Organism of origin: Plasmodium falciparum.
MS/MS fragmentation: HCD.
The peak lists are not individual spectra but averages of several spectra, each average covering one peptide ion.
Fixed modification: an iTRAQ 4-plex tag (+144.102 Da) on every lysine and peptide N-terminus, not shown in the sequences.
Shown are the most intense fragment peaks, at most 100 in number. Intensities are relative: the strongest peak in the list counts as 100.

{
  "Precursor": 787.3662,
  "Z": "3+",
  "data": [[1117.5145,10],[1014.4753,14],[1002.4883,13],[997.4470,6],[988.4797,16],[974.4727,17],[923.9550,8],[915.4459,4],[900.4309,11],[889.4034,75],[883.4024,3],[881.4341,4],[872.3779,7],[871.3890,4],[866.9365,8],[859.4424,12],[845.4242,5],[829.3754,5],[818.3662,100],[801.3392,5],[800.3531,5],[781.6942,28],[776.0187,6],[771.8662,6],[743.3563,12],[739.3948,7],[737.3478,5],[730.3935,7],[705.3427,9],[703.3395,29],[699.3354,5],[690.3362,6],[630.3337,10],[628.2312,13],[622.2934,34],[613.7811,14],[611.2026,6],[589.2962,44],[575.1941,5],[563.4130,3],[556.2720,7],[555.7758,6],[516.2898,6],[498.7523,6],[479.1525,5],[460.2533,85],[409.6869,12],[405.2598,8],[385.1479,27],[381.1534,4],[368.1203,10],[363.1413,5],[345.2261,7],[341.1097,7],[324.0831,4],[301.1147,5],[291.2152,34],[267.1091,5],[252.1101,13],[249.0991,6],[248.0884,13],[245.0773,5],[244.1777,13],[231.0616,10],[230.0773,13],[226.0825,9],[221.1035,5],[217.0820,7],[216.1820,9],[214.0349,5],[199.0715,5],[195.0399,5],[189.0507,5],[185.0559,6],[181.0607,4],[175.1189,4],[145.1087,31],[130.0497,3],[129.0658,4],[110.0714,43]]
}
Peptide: VTDENDAIDTQNKNEHND
Probability: 99%
Modifications: only the fixed ones | Chemical formula: C89[13C]6H150N28[15N]2O40 | Calculated mass: 2359.0768 Da | Matched intensity: 77% | Bonds covered: 15 of 17 | Order not shown by the fragments: T10-Q11, N17-D18
Ion assignments:
818.37 → b6
460.25 → b3
889.40 → b7
589.30 → b4
110.07 → imm(H)
622.29 → y9^2
145.11 → cleaved tag
703.34 → b5
781.69 → p-NH3^3
385.15 → y3
988.48 → b15^2
613.78 → y9-NH3^2
1014.48 → y7
244.18 → b1
1002.49 → b8
230.08 → y2-H2O
248.09 → y2
252.11 → HN internal
628.23 → y5
900.43 → y6
630.33 → NKNE internal
368.12 → y3-NH3
1117.51 → b9
231.06 → y2-NH3
216.18 → a1
866.94 → b13^2
923.96 → b14^2
217.08 → TD internal
345.23 → b2
872.38 → b7-NH3
771.87 → y12^2
997.45 → y7-NH3
611.20 → y5-NH3
249.10 → EH-H2O internal
516.29 → KNE internal
245.08 → DE internal
801.34 → b6-NH3
199.07 → TD-H2O internal
267.11 → EH internal
800.35 → b6-H2O
829.38 → y13^2
301.11 → NDA internal
363.14 → NEH-H2O internal
915.45 → b14-NH3^2
381.15 → NEH internal
871.39 → b7-H2O
883.40 → y6-NH3